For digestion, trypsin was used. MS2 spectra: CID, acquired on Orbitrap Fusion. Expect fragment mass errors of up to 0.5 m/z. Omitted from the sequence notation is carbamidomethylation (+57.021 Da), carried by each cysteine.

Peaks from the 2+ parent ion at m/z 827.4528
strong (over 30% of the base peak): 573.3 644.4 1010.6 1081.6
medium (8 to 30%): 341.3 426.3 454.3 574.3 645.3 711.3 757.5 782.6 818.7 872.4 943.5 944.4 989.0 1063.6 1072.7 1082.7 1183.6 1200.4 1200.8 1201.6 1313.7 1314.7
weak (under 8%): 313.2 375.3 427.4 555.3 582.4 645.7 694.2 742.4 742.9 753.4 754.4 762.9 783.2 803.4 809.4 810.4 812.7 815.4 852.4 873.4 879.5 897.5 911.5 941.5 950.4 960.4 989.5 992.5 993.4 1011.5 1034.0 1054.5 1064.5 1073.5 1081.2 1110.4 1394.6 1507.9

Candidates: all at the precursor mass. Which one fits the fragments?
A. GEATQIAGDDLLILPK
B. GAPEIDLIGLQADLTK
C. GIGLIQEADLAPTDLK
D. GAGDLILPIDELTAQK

Answer: C (GIGLIQEADLAPTDLK). The b and y ion matches total 2 for A, 2 for B, 20 for C and 1 for D.

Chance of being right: 0.99
Interpreted peaks:
  313.2 a4
  341.3 b4
  375.3 y3
  426.3 a5
  454.3 b5
  555.3 y5-H2O
  573.3 y5
  574.3 y5 isotope
  582.4 b6
  644.4 y6
  645.3 y6 isotope
  694.2 b7-NH3
  711.3 b7
  742.4 y14²⁺
  757.5 y7
  782.6 b8
  818.7 p-H2O²⁺
  872.4 y8
  873.4 y8 isotope
  879.5 b9-H2O
  897.5 b9
  943.5 y9
  944.4 y9 isotope
  992.5 b10-H2O
  1010.6 b10
  1011.5 b10 isotope
  1054.5 y10-H2O
  1063.6 b11-H2O
  1072.7 y10
  1073.5 y10 isotope
  1081.6 b11
  1082.7 b11 isotope
  1183.6 y11-NH3
  1200.4 y11
  1313.7 y12
  1314.7 y12 isotope
  1394.6 b14
  1507.9 b15